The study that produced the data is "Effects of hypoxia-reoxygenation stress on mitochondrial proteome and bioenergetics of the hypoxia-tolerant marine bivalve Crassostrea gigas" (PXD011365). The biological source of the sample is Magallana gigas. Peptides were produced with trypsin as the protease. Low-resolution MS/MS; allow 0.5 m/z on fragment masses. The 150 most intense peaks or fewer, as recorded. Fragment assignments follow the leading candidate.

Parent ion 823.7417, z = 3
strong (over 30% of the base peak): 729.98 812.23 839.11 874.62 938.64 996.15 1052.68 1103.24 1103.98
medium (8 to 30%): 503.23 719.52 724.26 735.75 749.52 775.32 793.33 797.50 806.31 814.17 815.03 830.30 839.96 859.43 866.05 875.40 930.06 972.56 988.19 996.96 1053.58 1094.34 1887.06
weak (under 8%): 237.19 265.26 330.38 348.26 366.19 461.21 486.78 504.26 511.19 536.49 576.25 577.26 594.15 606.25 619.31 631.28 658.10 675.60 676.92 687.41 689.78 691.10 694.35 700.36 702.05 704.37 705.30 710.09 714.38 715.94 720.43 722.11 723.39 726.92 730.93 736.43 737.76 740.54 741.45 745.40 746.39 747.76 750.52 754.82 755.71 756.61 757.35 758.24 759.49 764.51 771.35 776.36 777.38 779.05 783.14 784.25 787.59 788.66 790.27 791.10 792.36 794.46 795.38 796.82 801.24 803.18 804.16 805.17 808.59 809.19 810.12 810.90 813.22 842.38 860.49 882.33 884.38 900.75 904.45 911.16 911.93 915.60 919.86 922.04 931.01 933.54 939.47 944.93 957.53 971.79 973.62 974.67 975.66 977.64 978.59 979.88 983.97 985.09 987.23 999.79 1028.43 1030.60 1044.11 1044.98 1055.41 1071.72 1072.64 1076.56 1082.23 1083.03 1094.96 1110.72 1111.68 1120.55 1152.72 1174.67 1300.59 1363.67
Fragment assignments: y5 = 503.23, y6 +Q = 631.28, y7 +N = 745.40, y8 +N = 859.43, y9 +I = 972.56, y10 +V = 1071.72, y12 +ND = 1300.59, y13^2+ +H = 719.52, y16^2+ +PAA = 839.11, y17^2+ +A = 874.62, y18^2+ +Q = 938.64, y19^2+ +D = 996.15, y20^2+ +L = 1052.68, y21^2+ +T = 1103.24, y21^3+ = 735.75, b3 +TYT = 366.19, b7 = 793.33, b14^2+ = 749.52, b15^2+ +I = 806.31, b7-H2O = 775.32, a2 = 237.19, y16-H2O^2+ or y16-NH3^2+ = 830.30, y21-H2O^2+ or y21-NH3^2+ = 1094.34, y5 13C = 504.26, y7 13C = 746.39, b7 13C = 794.46, y8 13C = 860.49, y9 13C = 973.62
Suggested sequence: TYTLDQAPAAHNDVINNQGTLGR
ID confidence: 99%
Next best: none close
PTMs: none | Elemental formula: C104H165N33O37 | Precursor error: -0.5 ppm